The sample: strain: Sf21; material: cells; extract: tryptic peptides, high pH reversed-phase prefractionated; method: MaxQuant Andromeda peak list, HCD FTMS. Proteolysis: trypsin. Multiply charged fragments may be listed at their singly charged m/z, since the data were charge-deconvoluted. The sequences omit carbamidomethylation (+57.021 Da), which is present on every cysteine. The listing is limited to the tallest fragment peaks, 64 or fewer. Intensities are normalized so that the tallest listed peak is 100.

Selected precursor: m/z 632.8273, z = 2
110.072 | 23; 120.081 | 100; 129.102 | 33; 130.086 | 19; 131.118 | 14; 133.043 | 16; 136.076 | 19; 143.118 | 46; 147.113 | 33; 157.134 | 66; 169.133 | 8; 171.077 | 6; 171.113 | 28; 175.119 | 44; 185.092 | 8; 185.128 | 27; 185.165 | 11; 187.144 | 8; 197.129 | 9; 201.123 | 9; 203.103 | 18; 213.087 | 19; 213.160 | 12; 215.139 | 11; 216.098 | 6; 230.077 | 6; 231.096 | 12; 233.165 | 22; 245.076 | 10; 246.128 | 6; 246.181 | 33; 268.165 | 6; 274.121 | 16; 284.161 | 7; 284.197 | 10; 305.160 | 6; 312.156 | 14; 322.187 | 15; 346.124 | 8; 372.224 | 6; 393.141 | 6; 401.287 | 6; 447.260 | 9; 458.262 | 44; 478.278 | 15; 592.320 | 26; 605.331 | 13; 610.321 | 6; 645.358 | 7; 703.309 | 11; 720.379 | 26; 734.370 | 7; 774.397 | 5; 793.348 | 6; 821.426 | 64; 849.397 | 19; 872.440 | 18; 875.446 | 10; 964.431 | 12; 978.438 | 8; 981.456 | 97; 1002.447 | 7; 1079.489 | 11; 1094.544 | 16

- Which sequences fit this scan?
  * GLICTQNGVFR (confident, 99%)

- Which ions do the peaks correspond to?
  175.119 is y1; 322.187 is y2; 478.278 is y4; 592.320 is y5; 720.379 is y6; 821.426 is y7; 981.456 is y8; 1094.544 is y9; 171.113 is b2; 284.197 is b3; 305.160 is y2-NH3; 964.431 is y8-NH3; 143.118 is a2; 246.128 is int IC-CO; 274.121 is int IC; 120.081 is imm(F); 133.043 is imm(C(cam))

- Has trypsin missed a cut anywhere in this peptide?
  No missed sites.

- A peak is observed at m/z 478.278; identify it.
  The ion y4 accounts for m/z 478.278: the last 4 residues (GVFR), charge 1+.

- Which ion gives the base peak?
  The ion observed at m/z 120.081 is imm(F). It represents the immonium ion of phenylalanine.

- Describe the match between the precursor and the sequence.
  By calculation the m/z is 632.8270, which means an error of +0.5 ppm.